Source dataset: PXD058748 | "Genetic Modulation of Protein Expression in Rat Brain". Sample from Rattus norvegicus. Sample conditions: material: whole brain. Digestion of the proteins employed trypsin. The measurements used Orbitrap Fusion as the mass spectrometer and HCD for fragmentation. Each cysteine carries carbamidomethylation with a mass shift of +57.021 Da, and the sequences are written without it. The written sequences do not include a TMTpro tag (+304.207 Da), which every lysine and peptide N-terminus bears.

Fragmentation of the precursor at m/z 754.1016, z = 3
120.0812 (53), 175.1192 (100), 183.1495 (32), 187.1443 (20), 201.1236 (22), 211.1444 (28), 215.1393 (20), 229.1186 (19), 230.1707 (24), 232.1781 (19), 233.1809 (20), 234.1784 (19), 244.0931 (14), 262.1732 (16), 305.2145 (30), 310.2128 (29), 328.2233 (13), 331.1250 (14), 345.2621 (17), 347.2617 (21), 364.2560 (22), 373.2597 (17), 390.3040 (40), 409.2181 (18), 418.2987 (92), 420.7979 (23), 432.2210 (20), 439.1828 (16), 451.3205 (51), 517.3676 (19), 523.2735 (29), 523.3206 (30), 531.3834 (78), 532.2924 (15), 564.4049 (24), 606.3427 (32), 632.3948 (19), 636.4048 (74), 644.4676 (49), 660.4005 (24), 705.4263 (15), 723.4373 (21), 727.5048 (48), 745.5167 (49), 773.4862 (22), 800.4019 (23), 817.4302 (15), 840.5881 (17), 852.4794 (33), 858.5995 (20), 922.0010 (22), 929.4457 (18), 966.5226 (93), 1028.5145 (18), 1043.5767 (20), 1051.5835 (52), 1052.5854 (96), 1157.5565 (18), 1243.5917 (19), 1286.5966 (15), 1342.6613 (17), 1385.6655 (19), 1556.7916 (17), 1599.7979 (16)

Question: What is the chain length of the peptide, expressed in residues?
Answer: It contains 16 residues.

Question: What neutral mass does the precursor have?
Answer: The m/z less the proton mass (1.00728), all multiplied by 3, is 2259.283 Da.

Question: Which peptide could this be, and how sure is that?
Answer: ILITIVEEVETQRQER (prob. 99%)

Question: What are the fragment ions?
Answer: 175.1192 y1; 305.2145 intact tag; 310.2128 internal-LIT-H2O; 328.2233 internal-LIT; 390.3040 a1; 409.2181 y6²⁺; 418.2987 b1; 432.2210 y3; 523.2735 y8²⁺; 531.3834 b2; 644.4676 b3; 727.5048 b4-H2O; 745.5167 b4; 800.4019 y6-NH3; 817.4302 y6; 840.5881 b5-H2O; 858.5995 b5; 922.0010 y15²⁺; 929.4457 y7-NH3; 1028.5145 y8-NH3; 1157.5565 y9-NH3; 1286.5966 y10-NH3; 1385.6655 y11-NH3; 1599.7979 y13-NH3

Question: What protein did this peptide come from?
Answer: Plectin (Plec, P30427), residues 3427 to 3442; it is shared, with other genes numbering 1.

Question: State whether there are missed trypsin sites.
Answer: missed=1; after R13.

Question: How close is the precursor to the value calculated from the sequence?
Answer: The m/z calculates to 754.0992, so the error is +3.1 ppm.